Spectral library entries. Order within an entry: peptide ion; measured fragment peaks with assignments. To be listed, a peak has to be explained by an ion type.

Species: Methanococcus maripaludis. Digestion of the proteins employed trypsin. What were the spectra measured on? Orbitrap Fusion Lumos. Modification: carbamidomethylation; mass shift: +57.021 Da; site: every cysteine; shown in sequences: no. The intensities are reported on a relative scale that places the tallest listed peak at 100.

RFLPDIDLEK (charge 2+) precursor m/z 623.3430
86.096 13 (L/I immonium), 102.054 4 (E immonium), 120.080 12 (F immonium), 129.101 18 (y1-H2O), 130.085 16 (y1-NH3)
147.112 25 (y1), 201.122 6 (internal-DI-CO), 213.086 2 (internal-PD), 215.138 3 (internal-LE-CO), 229.117 4 (internal-DI)
233.164 11 (internal-FL-CO), 243.133 3 (internal-LE), 258.144 20 (y2-H2O), 261.159 2 (internal-FL), 276.154 17 (y2)
287.149 2 (b2-NH3), 304.176 2 (b2), 389.239 15 (y3), 417.259 15 (b3), 441.196 8 (internal-PDID)
504.265 5 (y4), 554.279 2 (internal-PDIDL), 612.313 6 (b5-NH3), 614.334 5 (precursor-H2O++), 614.832 8 (precursor-NH3++)
617.347 13 (y5), 629.338 48 (b5), 742.419 7 (b6), 829.426 5 (y7), 840.420 6 (b7-NH3)
857.447 100 (b7), 953.499 2 (b8-NH3), 970.530 22 (b8), 1071.575 13 (y9-H2O), 1082.543 2 (b9-NH3)
1089.574 2 (y9), 1099.571 29 (b9)
Estimated probability: 99%

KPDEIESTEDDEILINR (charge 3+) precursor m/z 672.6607
175.118 18 (y1), 199.179 5 (internal-IL-CO), 213.086 4 (internal-PD), 226.154 4 (b2), 227.175 3 (internal-IL)
231.059 6 (internal-DD), 231.095 5 (internal-TE), 245.076 5 (internal-DE), 272.133 10 (y2-NH3), 289.160 27 (y2)
342.129 9 (internal-PDE), 385.217 4 (y3-NH3), 402.244 63 (y3), 455.212 8 (internal-PDEI), 470.221 6 (b4)
498.308 4 (y4-NH3), 515.241 5 (b9++), 515.328 100 (y4), 583.306 25 (b5), 628.409 30 (y5)
694.787 7 (b12++), 1388.555 27 (b12), 1501.642 5 (b13)
Estimated probability: 85%
Close rivals: KPDEIETSEDDEILINR [5%]; KPDEIESTEDEDILINR [5%]

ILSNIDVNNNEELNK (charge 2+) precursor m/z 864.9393
129.101 13 (y1-H2O), 130.086 7 (y1-NH3), 147.112 11 (y1), 183.112 8 (internal-LS-H2O), 199.180 89 (a2)
200.138 13 (internal-NI-CO), 201.122 8 (internal-LS), 202.081 47 (internal-SN), 227.174 54 (b2), 228.133 10 (internal-NI)
229.092 8 (internal-NN), 244.092 5 (internal-NE), 244.128 8 (y2-NH3), 261.155 32 (y2), 296.195 8 (b3-H2O)
297.156 8 (internal-LSN-H2O), 314.206 14 (b3), 315.165 32 (internal-LSN), 343.160 7 (internal-NID), 373.135 6 (internal-NEE)
374.239 23 (y3), 400.254 10 (a4), 410.239 14 (b4-H2O), 411.227 6 (b4-NH3), 428.249 28 (b4)
430.191 16 (internal-SNID), 472.175 6 (internal-NNNE), 485.270 8 (y4-H2O), 503.280 21 (y4), 513.340 8 (a5)
541.333 12 (b5), 614.305 6 (y5-H2O), 632.323 13 (y5), 656.357 6 (b6), 746.361 11 (y6)
856.427 5 (precursor-NH3++), 860.404 18 (y7), 957.419 13 (y8-NH3), 974.448 55 (y8), 1073.517 32 (y9)
1171.520 13 (y10-NH3), 1188.541 100 (y10), 1301.622 19 (y11), 1415.674 9 (y12), 1416.671 10 (y12 M+1)
1485.678 11 (y13-NH3), 1502.696 31 (y13)
Estimated probability: 99%

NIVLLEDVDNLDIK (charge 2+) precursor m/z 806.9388
129.101 5 (y1-H2O), 130.086 3 (y1-NH3), 147.112 8 (y1), 185.164 9 (internal-IV-CO), 199.180 4 (internal-LL-CO)
200.138 100 (a2), 201.122 5 (internal-LD-CO), 213.159 10 (internal-IV), 227.174 4 (internal-LL), 228.133 67 (b2)
229.117 4 (internal-LD), 230.077 3 (internal-DN), 243.132 4 (internal-LE), 245.076 5 (internal-ED), 260.196 10 (y2)
299.208 4 (a3), 309.191 4 (b3-H2O), 326.243 4 (internal-IVL), 327.202 63 (b3), 343.162 6 (internal-DNL)
358.160 3 (internal-LED), 375.223 8 (y3), 440.287 20 (b4), 458.186 6 (internal-DNLD), 488.305 5 (y4)
553.369 5 (b5), 602.348 12 (y5), 717.375 12 (y6), 816.446 11 (y7), 931.471 23 (y8)
1042.501 6 (y9-H2O), 1060.512 45 (y9), 1173.595 44 (y10), 1286.679 40 (y11), 1385.747 31 (y12)
Estimated probability: 99%